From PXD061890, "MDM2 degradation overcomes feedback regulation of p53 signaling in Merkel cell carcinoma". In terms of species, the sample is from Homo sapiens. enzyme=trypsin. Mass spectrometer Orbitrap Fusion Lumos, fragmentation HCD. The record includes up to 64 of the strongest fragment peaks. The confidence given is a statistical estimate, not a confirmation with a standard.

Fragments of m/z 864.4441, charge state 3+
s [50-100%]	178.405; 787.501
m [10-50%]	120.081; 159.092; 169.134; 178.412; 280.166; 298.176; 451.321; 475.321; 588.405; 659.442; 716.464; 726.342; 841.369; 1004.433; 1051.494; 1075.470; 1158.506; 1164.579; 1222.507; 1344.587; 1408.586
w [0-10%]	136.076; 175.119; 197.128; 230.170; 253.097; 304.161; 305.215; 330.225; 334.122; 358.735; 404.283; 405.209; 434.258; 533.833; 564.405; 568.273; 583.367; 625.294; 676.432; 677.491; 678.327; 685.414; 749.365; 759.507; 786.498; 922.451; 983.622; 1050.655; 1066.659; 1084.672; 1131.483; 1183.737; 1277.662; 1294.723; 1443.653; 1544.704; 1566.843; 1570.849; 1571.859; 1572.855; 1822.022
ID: [TMTpro]-VAIAGAPVTVWM[Oxidation]AYDTGYTER [near certain, 99%]
Molecular formula: C111[13C]7H180N26[15N]2O35S; Theoretical neutral mass: 2590.3062 Da; Error: +1.6 ppm; Bond coverage: 19 of 20; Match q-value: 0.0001; Source protein: Dipeptidyl peptidase 9 (DPP9, Q86TI2); Protein positions: 749-769; Species: Homo sapiens; Order not shown by the fragments: P7-V8
Interpreted peaks:
  175.12 y1 +R
  304.16 y2 +E
  405.21 y3 +T
  568.27 y4 +Y
  625.29 y5 +G
  726.34 y6 +T
  841.37 y7 +D
  1004.43 y8 +Y
  1075.47 y9 +A
  1222.51 y10 +M[Oxidation]
  1408.59 y11 +W
  404.28 b1 +[TMTpro]-V
  475.32 b2 +A
  588.41 b3 +I
  659.44 b4 +A
  716.46 b5 +G
  787.50 b6 +A
  983.62 b8 +PV
  1084.67 b9 +T
  1183.74 b10 +V
  1158.51 y10-CH4SO
  1344.59 y11-CH4SO
  1443.65 y12-CH4SO
  1544.70 y13-CH4SO
  1066.66 b9-H2O
  759.51 a6
  169.13 int PV-CO
  197.13 int PV
  280.17 int PVT-H2O
  298.18 int PVT
  334.12 int WM[Oxidation]
  136.08 Y immonium
  159.09 W immonium
  305.22 cleaved tag